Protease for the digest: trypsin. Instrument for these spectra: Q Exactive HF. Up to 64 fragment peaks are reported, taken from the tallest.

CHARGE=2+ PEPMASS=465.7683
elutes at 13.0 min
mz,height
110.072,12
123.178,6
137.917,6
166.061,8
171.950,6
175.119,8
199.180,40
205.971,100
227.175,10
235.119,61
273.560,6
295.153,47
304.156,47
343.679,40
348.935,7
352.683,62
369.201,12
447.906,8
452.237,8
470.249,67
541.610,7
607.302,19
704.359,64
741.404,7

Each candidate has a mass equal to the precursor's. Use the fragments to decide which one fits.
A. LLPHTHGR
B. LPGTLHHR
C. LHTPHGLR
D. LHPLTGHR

(A)
b and y ions matched to peaks: 8 for A, 1 for B, 1 for C and 3 for D.

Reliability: firm
Fragment assignments:
175.119: y1 +R
369.201: y3 +HG
470.249: y4 +T
607.302: y5 +H
304.156: y5++
704.359: y6 +P
352.683: y6++
227.175: b2 +LL
452.237: y4-H2O
295.153: y5-H2O++
343.679: y6-H2O++
199.180: a2
235.119: internal PH
110.072: immonium H